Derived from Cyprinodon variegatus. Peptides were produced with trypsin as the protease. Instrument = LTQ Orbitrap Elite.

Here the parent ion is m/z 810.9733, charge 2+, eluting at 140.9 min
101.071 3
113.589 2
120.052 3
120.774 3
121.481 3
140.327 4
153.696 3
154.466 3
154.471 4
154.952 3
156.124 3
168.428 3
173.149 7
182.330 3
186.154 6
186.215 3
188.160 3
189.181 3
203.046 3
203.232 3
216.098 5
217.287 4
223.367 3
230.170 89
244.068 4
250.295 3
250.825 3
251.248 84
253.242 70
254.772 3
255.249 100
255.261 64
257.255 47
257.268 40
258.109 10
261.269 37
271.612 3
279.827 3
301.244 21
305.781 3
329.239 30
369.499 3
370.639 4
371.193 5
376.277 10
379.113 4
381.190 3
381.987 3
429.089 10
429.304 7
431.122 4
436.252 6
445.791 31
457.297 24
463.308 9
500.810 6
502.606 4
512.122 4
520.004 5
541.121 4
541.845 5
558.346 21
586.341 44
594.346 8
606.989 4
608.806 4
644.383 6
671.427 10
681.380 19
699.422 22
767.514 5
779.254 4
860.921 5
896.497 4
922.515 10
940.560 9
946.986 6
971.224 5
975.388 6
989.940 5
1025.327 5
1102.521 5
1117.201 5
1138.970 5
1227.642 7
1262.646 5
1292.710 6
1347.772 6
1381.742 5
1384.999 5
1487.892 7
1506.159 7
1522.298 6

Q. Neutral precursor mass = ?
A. That works out to 1619.932 Da: (m/z − 1.00728) × 2.

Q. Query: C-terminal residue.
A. K, lysine.

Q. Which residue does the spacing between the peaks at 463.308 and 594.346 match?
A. A residue mass of 131.040, that of methionine (M), matches the observed gap of 131.038.

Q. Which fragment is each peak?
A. 376.277 y1 +K[TMT6plex], 463.308 y2 +S, 594.346 y3 +M, 681.380 y4 +S, 922.515 y6 +LQ, 1292.710 y9 +QEI, 329.239 b1 +[TMT6plex]-V, 457.297 b2 +Q, 586.341 b3 +E, 699.422 b4 +I, 940.560 b6 +LQ, 301.244 a1, 429.304 a2, 558.346 a3, 671.427 a4, 371.193 internal QEI, 101.071 Q immonium, 230.170 tag ion

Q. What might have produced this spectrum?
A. [TMT6plex]-VQEILQSMSK[TMT6plex]
Confidence: confident

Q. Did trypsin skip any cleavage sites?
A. No site was missed.